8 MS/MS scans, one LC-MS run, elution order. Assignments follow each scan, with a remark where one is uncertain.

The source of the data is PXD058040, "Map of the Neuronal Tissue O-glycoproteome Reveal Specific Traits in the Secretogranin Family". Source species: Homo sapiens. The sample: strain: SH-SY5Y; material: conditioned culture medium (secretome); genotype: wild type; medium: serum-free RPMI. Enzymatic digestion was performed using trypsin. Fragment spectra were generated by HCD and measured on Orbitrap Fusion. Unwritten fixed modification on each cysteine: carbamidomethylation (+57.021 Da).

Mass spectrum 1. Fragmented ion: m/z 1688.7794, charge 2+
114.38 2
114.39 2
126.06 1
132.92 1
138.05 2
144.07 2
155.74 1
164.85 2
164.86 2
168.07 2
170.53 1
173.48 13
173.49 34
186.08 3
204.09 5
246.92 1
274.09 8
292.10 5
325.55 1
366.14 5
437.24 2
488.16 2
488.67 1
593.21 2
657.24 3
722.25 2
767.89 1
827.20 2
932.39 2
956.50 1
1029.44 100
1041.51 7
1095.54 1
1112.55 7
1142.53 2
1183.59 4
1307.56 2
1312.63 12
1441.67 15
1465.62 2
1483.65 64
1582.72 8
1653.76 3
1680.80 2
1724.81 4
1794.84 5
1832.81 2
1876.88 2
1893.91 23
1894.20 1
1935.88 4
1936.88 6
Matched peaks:
ion	m/z
y6+	593.21
y7+	722.25
y9+	932.39
y10+	1029.44
y11+	1142.53
y14+	1483.65
y15+	1582.72
y16+	1653.76
y19+	1935.88
b10+	1041.51
b11+	1112.55
b12+	1183.59
b13+	1312.63
b14+	1441.67
b18+	1794.84
b19+	1893.91
y14-H2O+	1465.62
b19-NH3+	1876.88
int EIPP	437.24
y19+ isotope	1936.88
Putative IDs: {"LGLGIDEDEVAAEEPNAAVPDEIPPLEGDEDAS": "90%"}

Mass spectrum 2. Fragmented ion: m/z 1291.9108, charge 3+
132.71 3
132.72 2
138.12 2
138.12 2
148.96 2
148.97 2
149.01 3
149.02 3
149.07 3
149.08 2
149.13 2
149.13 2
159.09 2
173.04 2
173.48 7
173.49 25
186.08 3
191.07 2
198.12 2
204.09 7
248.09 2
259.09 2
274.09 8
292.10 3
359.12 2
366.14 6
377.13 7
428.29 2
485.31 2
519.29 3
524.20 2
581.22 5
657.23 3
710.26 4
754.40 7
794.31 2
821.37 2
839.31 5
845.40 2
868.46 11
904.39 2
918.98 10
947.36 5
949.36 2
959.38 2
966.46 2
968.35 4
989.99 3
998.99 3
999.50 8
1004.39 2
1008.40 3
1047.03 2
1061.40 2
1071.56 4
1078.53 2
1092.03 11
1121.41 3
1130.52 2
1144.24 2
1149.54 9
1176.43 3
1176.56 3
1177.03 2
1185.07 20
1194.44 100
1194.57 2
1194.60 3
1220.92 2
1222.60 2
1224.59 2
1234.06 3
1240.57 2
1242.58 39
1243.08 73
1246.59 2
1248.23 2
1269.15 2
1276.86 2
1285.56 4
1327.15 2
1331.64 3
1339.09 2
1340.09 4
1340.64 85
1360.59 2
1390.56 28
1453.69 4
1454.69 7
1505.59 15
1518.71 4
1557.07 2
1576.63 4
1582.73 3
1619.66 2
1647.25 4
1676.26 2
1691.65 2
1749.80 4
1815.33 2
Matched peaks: no assignments
Putative IDs: unknown

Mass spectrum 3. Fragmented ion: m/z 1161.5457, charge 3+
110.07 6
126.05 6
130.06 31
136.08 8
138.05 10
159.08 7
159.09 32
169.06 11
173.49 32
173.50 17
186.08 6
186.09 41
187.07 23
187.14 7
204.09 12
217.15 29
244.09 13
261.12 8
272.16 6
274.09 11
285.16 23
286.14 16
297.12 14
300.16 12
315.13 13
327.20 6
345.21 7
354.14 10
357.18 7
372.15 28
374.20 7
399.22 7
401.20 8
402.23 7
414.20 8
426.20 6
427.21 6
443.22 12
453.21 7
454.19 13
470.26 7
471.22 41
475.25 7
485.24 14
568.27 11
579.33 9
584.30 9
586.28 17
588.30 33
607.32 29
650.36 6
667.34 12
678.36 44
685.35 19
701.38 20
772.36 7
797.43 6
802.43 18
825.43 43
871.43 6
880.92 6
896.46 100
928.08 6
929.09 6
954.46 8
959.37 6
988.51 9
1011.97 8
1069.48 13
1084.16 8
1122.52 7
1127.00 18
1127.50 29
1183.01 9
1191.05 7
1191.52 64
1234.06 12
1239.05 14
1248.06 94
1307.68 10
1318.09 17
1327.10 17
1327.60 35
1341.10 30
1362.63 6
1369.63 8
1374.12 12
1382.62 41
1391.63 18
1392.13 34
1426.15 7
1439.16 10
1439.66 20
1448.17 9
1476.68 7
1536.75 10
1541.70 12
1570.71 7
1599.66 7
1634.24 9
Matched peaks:
ion	m/z
y2+	217.15
y3+	345.21
y4+	402.23
y6+	588.30
y7+	701.38
y8+	802.43
y9+	988.51
b3+	286.14
b4+	399.22
b5+	470.26
b6+	607.32
b7+	678.36
b8+	825.43
b9+	896.46
b14+	1307.68
b17+	1536.75
b19++	880.92
b20++	954.46
b21++	1011.97
b22++	1069.48
b23++	1127.00
b24++	1191.52
b25++	1248.06
b26++	1341.10
b27++	1391.63
b28++	1448.17
b29++	1476.68
y3-H2O+	327.20
b25-H2O++	1239.05
b27-H2O++	1382.62
b28-H2O++	1439.16
a6+	579.33
a7+	650.36
a8+	797.43
int GT	159.08
int GE-H2O	169.06
int GQ	186.09
int GE	187.07
int GEG	244.09
int TLG	272.16
int GQV	285.16
int EGQ-H2O	297.12
int LGE	300.16
int EGQ	315.13
int LGEG	357.18
int GEGQ	372.15
int TLGE	401.20
int EGQV	414.20
int AHAF	427.21
immonium H	110.07
immonium W	159.09
b23++ isotope	1127.50
b27++ isotope	1392.13
b28-H2O++ isotope	1439.66
Putative IDs: {"DGLLAHAFAPGTGVGGDSHFDDDELWTLGEGQVV": "99%"}

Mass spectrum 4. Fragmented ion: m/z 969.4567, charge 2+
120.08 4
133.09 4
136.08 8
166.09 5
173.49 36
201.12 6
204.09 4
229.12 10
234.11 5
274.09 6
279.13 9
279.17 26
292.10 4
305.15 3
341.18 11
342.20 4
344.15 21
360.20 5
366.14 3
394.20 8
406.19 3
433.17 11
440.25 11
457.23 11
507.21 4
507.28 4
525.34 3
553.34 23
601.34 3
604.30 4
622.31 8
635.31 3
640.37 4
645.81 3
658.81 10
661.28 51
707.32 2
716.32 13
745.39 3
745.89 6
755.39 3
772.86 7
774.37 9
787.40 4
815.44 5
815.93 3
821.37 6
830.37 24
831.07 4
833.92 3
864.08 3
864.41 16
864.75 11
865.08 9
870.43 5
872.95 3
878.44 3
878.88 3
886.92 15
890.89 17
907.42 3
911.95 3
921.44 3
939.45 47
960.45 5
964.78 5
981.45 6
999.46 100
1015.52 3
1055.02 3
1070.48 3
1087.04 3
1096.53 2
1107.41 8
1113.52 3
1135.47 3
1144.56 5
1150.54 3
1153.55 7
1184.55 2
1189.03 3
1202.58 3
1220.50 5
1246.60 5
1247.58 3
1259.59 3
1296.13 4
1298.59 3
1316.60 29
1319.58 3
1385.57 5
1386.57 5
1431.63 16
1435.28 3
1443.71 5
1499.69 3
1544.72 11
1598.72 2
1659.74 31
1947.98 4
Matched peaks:
ion	m/z
y1+	166.09
y2+	279.17
y3+	394.20
y4+	507.28
y5+	622.31
y8+	939.45
y12+	1385.57
b4+	341.18
b5+	440.25
b6+	553.34
b7+	640.37
b8+	755.39
b9+	870.43
b10+	999.46
b11+	1096.53
b12+	1153.55
b13+	1316.60
b14+	1431.63
b15+	1544.72
b16+	1659.74
y5-H2O+	604.30
y8-H2O+	921.44
b10-H2O+	981.45
b13-H2O+	1298.59
a6+	525.34
parent-H2O++	960.45
int IS	201.12
int DL	229.12
int LDL	342.20
int DLD	344.15
int PGYD	433.17
int DLDL	457.23
int YDLD	507.21
int PGYDLD	661.28
immonium F	120.08
immonium Y	136.08
y12+ isotope	1386.57
Putative IDs: {"SPGVVISDDEPGYDLDLF": "90%", "PSGVVISDDEPGYDLDLF": "10%"}
The order of two neighbouring residues is in doubt.

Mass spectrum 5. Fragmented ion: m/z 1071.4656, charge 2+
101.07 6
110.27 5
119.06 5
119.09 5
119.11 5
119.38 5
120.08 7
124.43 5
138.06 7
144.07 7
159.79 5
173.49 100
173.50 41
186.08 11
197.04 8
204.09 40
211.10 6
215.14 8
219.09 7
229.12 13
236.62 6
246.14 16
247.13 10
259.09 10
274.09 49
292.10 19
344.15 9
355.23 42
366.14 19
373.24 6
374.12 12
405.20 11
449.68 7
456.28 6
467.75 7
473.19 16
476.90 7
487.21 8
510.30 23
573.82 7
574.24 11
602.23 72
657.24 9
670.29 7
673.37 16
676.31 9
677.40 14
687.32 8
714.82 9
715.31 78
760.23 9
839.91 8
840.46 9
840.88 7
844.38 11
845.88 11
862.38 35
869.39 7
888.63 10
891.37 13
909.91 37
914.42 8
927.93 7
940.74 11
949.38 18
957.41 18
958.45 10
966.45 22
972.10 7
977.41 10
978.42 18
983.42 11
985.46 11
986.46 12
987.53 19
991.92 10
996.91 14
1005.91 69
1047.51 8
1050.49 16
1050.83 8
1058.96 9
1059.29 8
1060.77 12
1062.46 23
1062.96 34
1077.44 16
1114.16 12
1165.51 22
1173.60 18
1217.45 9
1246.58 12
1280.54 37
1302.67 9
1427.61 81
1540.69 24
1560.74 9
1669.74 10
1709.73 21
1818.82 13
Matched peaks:
ion	m/z
y3+	373.24
y4+	510.30
y5+	673.37
y8+	1050.49
y9+	1165.51
y10+	1280.54
y11+	1427.61
y12+	1540.69
y13+	1669.74
y15++	957.41
b2+	229.12
b3+	344.15
b4+	473.19
b5+	602.23
b6+	715.31
b7+	862.38
b8+	977.41
b15++	949.38
b16++	1005.91
y3-H2O+	355.23
b7-H2O+	844.38
b16-H2O++	996.91
a5+	574.24
a6+	687.32
parent-H2O++	1062.46
int EE	259.09
int DEE	374.12
int LDEE	487.21
immonium Q	101.07
immonium F	120.08
parent-H2O++ isotope	1062.96
Putative IDs: {"DLDEEIFDDDDFYHQLL": "99%"}

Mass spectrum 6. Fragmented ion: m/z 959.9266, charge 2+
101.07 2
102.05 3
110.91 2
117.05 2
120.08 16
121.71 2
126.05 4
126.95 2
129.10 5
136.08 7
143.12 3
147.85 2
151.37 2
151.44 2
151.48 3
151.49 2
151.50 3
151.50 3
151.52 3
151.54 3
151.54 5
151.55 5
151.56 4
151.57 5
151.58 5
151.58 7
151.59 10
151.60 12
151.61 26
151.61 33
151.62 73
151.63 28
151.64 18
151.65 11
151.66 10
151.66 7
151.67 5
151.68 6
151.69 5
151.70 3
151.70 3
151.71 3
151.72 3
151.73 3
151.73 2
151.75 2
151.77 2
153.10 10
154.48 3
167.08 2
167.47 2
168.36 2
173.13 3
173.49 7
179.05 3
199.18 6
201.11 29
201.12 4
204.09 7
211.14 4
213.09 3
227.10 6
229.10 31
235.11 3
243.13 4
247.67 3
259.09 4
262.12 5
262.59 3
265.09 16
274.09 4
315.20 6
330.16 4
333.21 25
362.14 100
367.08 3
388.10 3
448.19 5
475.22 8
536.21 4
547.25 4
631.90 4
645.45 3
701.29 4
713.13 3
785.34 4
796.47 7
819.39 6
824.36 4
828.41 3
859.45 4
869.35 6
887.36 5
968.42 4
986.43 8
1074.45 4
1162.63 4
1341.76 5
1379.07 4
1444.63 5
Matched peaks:
ion	m/z
y2+	265.09
y3+	362.14
y4+	475.22
b6+	701.29
b8+	887.36
b9+	986.43
b13+	1444.63
b5-H2O+	536.21
b8-H2O+	869.35
b9-H2O+	968.42
a1+	102.05
int FGG	262.12
int ESI	330.16
immonium F	120.08
immonium Y	136.08
Putative IDs: {"EYFGGFGEVESIELPMD": "90%"}

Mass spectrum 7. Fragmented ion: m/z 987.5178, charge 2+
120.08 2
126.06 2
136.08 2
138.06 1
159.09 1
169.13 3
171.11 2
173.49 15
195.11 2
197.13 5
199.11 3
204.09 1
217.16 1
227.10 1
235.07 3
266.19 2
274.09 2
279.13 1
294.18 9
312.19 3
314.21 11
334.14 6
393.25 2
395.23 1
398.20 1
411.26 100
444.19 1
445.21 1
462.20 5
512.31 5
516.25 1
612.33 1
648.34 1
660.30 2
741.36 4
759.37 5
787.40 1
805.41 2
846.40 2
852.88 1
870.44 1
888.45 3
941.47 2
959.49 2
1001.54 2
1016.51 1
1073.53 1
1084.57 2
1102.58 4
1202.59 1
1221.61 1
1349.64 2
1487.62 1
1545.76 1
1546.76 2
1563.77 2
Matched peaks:
ion	m/z
y2+	217.16
y3+	314.21
y4+	411.26
y5+	512.31
b2+	235.07
b3+	334.14
b4+	462.20
b6+	660.30
b7+	759.37
b8+	846.40
b9+	959.49
b10+	1016.51
b11+	1073.53
b13+	1349.64
b15+	1563.77
y4-H2O+	393.25
b4-CH4SO+	398.20
b4-H2O+	444.19
b7-H2O+	741.36
b9-H2O+	941.47
b12-H2O+	1202.59
b15-H2O+	1545.76
b15-NH3+	1546.76
int PV-CO	169.13
int LG	171.11
int PP	195.11
int PV	197.13
int PT	199.11
int PPV	294.18
int ITP	312.19
int TPPV	395.23
immonium F	120.08
Putative IDs: {"M[+15.9949]SVQPTVSLGGFEITPPVV": "99%"}

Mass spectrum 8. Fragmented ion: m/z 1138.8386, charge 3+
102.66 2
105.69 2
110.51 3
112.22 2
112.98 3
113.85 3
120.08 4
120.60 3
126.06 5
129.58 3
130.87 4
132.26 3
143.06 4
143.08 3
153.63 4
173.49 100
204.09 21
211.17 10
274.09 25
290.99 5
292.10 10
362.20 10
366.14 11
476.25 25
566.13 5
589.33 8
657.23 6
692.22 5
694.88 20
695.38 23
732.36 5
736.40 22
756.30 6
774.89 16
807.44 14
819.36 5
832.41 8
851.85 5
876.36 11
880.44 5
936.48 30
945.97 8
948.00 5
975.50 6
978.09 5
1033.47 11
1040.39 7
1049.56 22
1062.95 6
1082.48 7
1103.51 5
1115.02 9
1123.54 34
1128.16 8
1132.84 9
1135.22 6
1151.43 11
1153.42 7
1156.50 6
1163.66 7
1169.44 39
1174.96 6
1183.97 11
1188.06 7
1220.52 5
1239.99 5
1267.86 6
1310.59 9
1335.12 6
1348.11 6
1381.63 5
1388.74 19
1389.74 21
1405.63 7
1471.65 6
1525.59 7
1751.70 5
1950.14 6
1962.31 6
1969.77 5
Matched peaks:
ion	m/z
y3+	362.20
y4+	476.25
y5+	589.33
y6+	736.40
y7+	807.44
y8+	936.48
y9+	1049.56
y12+	1388.74
y12++	694.88
y13++	774.89
y14++	832.41
y16++	945.97
y19++	1123.54
y20++	1188.06
b9+	1040.39
b10+	1169.44
b15+	1751.70
y19-NH3++	1115.02
b10-H2O+	1151.43
parent-H2O+++	1132.84
immonium F	120.08
y12++ isotope	695.38
y12+ isotope	1389.74
Putative IDs: {"GFTDADNTW[+31.9898]EPEENLDCPELIEAFLNSQK": "35%"}